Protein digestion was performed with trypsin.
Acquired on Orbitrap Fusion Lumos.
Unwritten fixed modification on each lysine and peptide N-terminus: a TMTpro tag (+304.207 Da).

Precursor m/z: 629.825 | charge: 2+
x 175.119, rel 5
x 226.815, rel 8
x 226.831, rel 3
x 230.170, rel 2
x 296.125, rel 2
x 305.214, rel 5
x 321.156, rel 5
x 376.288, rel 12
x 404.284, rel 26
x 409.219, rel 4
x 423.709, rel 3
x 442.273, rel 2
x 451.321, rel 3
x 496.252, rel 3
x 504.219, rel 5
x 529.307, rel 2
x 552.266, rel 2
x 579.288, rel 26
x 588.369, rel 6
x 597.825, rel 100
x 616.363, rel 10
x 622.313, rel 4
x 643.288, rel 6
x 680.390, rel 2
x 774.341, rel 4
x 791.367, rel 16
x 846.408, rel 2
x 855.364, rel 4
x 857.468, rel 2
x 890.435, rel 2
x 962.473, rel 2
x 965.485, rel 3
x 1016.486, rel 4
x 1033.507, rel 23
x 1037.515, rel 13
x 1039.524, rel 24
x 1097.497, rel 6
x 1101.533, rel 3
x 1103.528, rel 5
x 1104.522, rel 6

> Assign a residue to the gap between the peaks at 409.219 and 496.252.
gap=87.033; residue=serine (S); residue mass=87.032

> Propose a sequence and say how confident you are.
VPDM(ox)SAYR (99%)

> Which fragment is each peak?
* 175.119 = y1
* 409.219 = y3
* 496.252 = y4
* 643.288 = y5
* 855.364 = y7
* 404.284 = b1
* 616.363 = b3
* 321.156 = y2-NH3
* 579.288 = y5-CH4SO
* 791.367 = y7-CH4SO
* 857.468 = b6-CH4SO
* 376.288 = a1
* 588.369 = a3
* 597.825 = precursor-CH4SO++
* 305.214 = cleaved tag

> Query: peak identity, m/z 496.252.
m/z 496.252 represents y4, namely the last 4 residues (SAYR), charge 1+.